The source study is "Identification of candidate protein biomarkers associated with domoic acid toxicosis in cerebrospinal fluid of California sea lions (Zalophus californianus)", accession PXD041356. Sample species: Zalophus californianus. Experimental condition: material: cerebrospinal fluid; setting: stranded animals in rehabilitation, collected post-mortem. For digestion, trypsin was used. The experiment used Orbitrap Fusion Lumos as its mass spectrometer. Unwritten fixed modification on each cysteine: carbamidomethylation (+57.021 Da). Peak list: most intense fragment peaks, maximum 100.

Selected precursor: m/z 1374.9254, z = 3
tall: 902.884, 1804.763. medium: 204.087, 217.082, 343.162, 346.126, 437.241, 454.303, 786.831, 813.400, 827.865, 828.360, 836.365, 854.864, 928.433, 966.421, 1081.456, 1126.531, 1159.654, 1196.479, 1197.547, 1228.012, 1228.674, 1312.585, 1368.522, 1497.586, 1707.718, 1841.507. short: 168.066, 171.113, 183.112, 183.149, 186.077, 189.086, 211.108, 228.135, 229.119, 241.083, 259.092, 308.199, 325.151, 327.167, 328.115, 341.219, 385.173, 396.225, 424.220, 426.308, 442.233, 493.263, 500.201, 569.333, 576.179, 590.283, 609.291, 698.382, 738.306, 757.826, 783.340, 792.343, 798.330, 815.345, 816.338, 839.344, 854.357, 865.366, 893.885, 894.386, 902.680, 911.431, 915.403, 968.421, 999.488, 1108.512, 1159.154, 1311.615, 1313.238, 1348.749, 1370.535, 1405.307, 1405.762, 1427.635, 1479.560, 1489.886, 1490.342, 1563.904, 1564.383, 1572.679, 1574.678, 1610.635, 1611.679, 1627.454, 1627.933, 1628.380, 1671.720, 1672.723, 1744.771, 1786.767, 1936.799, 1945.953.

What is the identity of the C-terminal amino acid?
Aspartate (D)

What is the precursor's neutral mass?
By the relation M = (m/z − 1.00728) × 3, M is 4121.754 Da.

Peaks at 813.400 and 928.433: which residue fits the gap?
Peak-to-peak difference 115.033; matches aspartate (D), residue mass 115.027.

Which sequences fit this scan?
- LGLGIDEDDPTADDSSAAVSEEMPPLEGDDDTSRMEEVD	0.99

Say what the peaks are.
902.88	y16^2+
1804.76	y16
1368.52	y12
928.43	b9
1707.72	y15
437.24	internal PPLE
966.42	y8
1497.59	y13
217.08	internal SE
1197.55	b12
1126.53	b11
1196.48	y10
346.13	internal SEE
813.40	b8
1081.46	y9
1312.59	b13
854.86	y15^2+ isotope
454.30	b5
894.39	y16-18^2+ isotope
308.20	internal PPL
500.20	internal PTADD
854.36	y15^2+
1786.77	y16-18
385.17	internal DPTA
341.22	b4
259.09	internal EE
1108.51	b11-18
893.89	y16-18^2+
426.31	a5
1672.72	b17
1427.64	b14
1479.56	y13-18
1610.64	y14
569.33	b6
865.37	y7
228.14	internal GLG
698.38	b7
1936.80	b37-18^2+
241.08	internal EE-18
171.11	b2
609.29	internal PPLEGD
189.09	internal TS
229.12	internal ID
328.12	internal DDP

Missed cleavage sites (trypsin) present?
Number missed: 1, directly after R34.